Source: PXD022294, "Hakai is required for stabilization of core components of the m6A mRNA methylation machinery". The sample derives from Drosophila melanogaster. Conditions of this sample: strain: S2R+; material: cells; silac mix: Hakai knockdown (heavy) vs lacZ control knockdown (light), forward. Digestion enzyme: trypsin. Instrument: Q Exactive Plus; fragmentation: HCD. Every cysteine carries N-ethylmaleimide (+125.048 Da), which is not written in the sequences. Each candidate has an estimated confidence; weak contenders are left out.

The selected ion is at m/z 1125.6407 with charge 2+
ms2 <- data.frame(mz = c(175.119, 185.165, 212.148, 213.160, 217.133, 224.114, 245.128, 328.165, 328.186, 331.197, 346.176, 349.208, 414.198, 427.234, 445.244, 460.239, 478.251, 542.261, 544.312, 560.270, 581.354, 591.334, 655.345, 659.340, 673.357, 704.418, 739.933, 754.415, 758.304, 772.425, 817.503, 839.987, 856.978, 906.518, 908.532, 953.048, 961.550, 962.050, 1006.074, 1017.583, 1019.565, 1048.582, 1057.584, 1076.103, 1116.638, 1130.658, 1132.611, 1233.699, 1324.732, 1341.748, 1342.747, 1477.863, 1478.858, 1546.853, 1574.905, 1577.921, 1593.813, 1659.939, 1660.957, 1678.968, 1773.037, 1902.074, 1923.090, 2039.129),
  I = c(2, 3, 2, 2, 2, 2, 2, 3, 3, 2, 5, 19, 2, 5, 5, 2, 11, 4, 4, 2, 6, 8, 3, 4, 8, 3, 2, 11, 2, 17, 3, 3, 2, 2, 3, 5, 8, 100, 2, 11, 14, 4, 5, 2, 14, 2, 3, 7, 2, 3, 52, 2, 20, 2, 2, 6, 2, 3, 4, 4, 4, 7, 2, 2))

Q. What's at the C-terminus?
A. K, that is, lysine.

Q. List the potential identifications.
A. {"VIDPFTVK[Label:13C(6)15N(2)]PLDAELIIEHGK[Label:13C(6)15N(2)]": "99%"}

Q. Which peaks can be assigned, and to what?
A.
y2	212.148
y3	349.208
y4	478.251
y5	591.334
y6	704.418
y7	817.503
y9	1017.583
y10	1132.611
y12	1342.747
y13	1478.858
y13^2+	739.933
y14	1577.921
y15	1678.968
y15^2+	839.987
y17	1923.090
y17^2+	962.050
y18^2+	1019.565
y19^2+	1076.103
b2	213.160
b3	328.186
b6	673.357
b7	772.425
b8	908.532
b11	1233.699
b14	1546.853
b15	1659.939
b16	1773.037
b17	1902.074
b18	2039.129
b19^2+	1048.582
y3-H2O	331.197
y4-H2O	460.239
y12-H2O	1324.732
y15-H2O	1660.957
y17-H2O^2+	953.048
b6-H2O	655.345
b7-H2O	754.415
a2	185.165
precursor-H2O^2+	1116.638
internal PF-CO	217.133
internal PF	245.128
internal PFT-H2O	328.165
internal PFT	346.176
internal PFTV	445.244
internal PFTVK[Label:13C(6)15N(2)]	581.354